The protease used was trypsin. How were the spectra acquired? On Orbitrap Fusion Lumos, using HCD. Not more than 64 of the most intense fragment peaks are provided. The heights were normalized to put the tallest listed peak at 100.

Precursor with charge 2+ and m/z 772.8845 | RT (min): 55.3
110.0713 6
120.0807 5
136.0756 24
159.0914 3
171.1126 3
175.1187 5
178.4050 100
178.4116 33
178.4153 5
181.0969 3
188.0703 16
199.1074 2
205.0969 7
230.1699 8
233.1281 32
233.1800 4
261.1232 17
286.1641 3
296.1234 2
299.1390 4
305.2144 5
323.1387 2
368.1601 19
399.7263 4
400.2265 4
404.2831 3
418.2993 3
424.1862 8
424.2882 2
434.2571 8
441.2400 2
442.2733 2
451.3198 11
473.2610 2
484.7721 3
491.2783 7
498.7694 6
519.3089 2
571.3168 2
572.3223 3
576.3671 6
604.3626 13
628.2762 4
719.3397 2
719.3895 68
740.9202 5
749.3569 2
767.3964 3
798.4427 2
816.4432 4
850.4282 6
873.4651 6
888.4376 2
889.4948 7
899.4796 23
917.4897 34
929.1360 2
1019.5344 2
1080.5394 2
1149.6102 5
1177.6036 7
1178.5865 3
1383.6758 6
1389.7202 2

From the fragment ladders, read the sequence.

Precursor (2+) at m/z 772.8845: neutral mass 1543.754 Da.

y-ion ladder, read starting at the C-terminus, from H2O plus a proton (19.018):
y1 205.0969: +186.0791 = W
y2 368.1601: +163.0632 = Y
y4 628.2762: +260.1161 = tentatively L/I + M(+15.99), or P + Y, order unknown
What is left from the last y ion to MH+: 916.49 = a stretch of undetermined residues

The b series is read from the N-terminus and starts from a proton (1.007):
b1 434.2571: +433.2498 = E with the terminal +304.21
b2 491.2783: +57.0212 = G
b3 604.3626: +113.0843 = L/I
b4 719.3895: +115.0269 = D
b5 816.4432: +97.0537 = P
b6 917.4897: +101.0465 = T
b8 1177.6036: +260.1139 = tentatively L/I + M(+15.99), or P + Y, order unknown
Last b ion to whole peptide (MH+, less water): 349.15 = tentatively W + Y, order unknown

Sequence with mass gaps: [TMTpro]-EGLDPT{260.1139}YW. Any L could be I.

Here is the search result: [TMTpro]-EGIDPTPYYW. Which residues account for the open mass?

Gap 260.1139 -> PY (260.116)
Its calculated mass is 1543.752 Da, and the precursor gives 1543.754.

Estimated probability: 99%
Annotated peaks: 205.10 y(1) | 368.16 y(2) | 628.28 y(4) | 434.26 b(1) | 491.28 b(2) | 604.36 b(3) | 719.39 b(4) | 816.44 b(5) | 917.49 b(6) | 1177.60 b(8) | 899.48 b(6)-18 | 576.37 a(3) | 889.49 a(6) | 1149.61 a(8) | 424.19 int PYY | 136.08 immonium Y | 159.09 immonium W | 305.21 whole tag